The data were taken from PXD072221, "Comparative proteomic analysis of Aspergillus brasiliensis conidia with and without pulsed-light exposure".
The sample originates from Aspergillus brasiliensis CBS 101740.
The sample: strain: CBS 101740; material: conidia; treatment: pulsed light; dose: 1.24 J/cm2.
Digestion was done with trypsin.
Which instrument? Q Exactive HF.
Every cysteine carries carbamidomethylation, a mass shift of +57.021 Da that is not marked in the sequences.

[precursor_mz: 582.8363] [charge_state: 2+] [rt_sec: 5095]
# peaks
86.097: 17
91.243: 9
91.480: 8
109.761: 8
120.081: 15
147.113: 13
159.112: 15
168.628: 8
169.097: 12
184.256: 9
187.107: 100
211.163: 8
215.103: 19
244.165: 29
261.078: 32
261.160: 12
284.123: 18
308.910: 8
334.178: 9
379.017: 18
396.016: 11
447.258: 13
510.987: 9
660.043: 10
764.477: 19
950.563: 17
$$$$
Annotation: 147.113 is y1+ +K | 244.165 is y2+ +P | 764.477 is y6+ | 950.563 is y8+ +SV | 215.103 is b2+ +DV | 284.123 is b3-H2O+ | 187.107 is a2+ | 261.160 is internal FI | 334.178 is internal SVF | 447.258 is internal SVFI | 86.097 is immonium L/I | 120.081 is immonium F
Leading candidate: DVSVFILFPK
Estimated confidence: probable, 90%
Mods: none | Formula: C58H89N11O14 | Backbone bonds with an ion: 4 of 9 | Source protein: Threonine synthase (ASPBRDRAFT_43453, A0A1L9UKJ6) | Protein positions: 174-183 | Taxon: Aspergillus brasiliensis | Observed mass: 1163.658 Da